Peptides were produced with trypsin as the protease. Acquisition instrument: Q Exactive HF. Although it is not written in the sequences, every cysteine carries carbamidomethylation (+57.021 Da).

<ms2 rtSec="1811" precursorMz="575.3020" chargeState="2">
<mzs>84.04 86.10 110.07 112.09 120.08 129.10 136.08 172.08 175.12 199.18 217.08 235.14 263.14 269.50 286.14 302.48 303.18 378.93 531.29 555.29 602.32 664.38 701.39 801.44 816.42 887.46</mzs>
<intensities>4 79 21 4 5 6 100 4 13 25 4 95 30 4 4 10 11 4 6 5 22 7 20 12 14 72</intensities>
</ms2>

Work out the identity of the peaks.
136.08  Y immonium
235.14  a2
887.46  y9
263.14  b2
602.32  y6
701.39  y7
816.42  y8
175.12  y1
303.18  y3
531.29  y5
84.04  E-H2O immonium
286.14  internal-VAD
112.09  R-NH3 immonium

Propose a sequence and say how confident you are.
YVADVAVEGAR
ID confidence: fairly confident